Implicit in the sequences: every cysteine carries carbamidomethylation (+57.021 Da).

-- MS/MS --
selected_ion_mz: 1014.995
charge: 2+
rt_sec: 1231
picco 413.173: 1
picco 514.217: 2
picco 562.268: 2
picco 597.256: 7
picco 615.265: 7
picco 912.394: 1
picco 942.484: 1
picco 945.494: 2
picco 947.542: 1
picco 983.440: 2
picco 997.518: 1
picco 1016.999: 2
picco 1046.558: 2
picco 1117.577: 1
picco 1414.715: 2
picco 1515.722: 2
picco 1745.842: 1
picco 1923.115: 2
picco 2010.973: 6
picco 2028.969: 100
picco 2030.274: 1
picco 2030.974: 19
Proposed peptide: DPAETTPAEATPEVAATETK (prob. 90%)
Elemental formula: C85H137N21O36
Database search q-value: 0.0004
Stretches of unproven order: D1-A3, P7-E9, P12-K20
Assignments:
m/z 413.173: b4
m/z 514.217: b5
m/z 597.256: b6-H2O
m/z 615.265: b6
m/z 912.394: b9
m/z 945.494: y9
m/z 983.440: b10
m/z 1117.577: y11
m/z 1414.715: y14
m/z 1745.842: y17
m/z 2028.969: precursor

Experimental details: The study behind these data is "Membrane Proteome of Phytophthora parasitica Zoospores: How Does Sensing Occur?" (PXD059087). In terms of species, the sample is from Phytophthora nicotianae. Sample conditions: material: zoospore flagella membrane fraction; time: zoospore stage; medium: V8 liquid medium, then 2% water agar for 7 days, zoospores released in water; extract: membrane-enriched (Mem-PER), SDS-PAGE gel band in-gel tryptic digest. The peptides come from proteins digested with trypsin. The instrument used was timsTOF Pro.